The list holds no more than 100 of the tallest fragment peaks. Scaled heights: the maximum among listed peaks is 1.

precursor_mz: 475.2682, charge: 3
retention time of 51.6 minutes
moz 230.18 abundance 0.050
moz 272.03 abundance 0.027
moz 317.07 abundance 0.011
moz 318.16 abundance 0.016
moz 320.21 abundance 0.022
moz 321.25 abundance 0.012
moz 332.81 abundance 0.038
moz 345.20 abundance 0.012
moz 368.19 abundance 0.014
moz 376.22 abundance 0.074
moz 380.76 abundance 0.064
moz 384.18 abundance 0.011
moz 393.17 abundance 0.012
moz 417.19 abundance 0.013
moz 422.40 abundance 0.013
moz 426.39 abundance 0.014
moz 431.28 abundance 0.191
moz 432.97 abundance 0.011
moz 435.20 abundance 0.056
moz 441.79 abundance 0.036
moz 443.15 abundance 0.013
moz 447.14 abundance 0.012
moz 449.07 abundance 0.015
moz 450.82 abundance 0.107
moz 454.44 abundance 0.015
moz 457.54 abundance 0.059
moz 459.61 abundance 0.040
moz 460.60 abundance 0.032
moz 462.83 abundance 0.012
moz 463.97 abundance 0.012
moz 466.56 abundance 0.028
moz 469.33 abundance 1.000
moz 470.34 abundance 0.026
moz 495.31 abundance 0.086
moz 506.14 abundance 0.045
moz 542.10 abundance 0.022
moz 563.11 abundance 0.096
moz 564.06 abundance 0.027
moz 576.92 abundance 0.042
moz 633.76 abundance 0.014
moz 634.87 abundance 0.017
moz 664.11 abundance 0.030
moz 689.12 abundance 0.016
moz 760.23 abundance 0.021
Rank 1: (tmt)-NVVFATGAYPR
Estimated confidence: high
PTMs: a TMT 6/10/11-plex tag on the N-terminus
Formula: C63[13C]4H103N16[15N]O17
Calculated mass: 1422.7822 Da
Share of listed intensity explained: 78%
Bond coverage: 6 of 10
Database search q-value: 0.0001
Labelled peaks:
272.03 y2
332.81 y6²⁺
380.76 b5²⁺
431.28 b6²⁺
435.20 y3
441.79 y8²⁺
450.82 b7-H2O²⁺
459.61 b7²⁺
469.33 p-H2O³⁺
495.31 b8²⁺
506.14 y4
542.10 b3
563.11 y5
564.06 y5 isotope
576.92 b9²⁺
664.11 y6
760.23 b5

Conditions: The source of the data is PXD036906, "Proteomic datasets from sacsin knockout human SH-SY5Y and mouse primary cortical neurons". The specimen is from Mus musculus. Proteins were digested with trypsin. Dissociation method: CID. MS2 resolution: low (0.5 m/z tolerance).